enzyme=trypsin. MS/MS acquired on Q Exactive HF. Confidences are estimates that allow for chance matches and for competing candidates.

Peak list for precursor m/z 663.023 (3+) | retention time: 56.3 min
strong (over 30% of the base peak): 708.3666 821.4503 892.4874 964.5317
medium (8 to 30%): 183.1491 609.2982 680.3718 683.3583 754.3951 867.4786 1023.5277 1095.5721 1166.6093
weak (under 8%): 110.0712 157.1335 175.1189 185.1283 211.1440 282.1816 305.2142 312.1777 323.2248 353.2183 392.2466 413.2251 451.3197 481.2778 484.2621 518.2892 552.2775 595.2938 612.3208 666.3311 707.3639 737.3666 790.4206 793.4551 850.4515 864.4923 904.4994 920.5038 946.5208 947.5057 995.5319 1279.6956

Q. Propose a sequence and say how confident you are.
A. (+304.21)-SC(+57.02)GVIAMPLAAQATHR
Estimated confidence: 0.99
Runners-up: none in contention

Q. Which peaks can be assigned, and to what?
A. [(110.0712, "Imm-H"), (157.1335, "int. IA-CO"), (175.1189, "y1"), (183.1491, "int. PL-CO"), (185.1283, "int. IA"), (211.1440, "int. PL"), (282.1816, "int. PLA"), (305.2142, "intact tag"), (312.1777, "y2"), (353.2183, "int. PLAA"), (392.2466, "b1"), (413.2251, "y3"), (481.2778, "int. PLAAQ"), (484.2621, "y4"), (552.2775, "b2"), (595.2938, "y5-NH3"), (609.2982, "b3"), (612.3208, "y5"), (666.3311, "y6-NH3"), (680.3718, "a4"), (683.3583, "y6"), (708.3666, "b4"), (737.3666, "y7-NH3"), (754.3951, "y7"), (793.4551, "a5"), (821.4503, "b5"), (850.4515, "y8-NH3"), (864.4923, "a6"), (867.4786, "y8"), (892.4874, "b6"), (946.5208, "y9-H2O"), (947.5057, "y9-NH3"), (964.5317, "y9"), (995.5319, "a7"), (1023.5277, "b7"), (1095.5721, "y10"), (1166.6093, "y11"), (1279.6956, "y12")]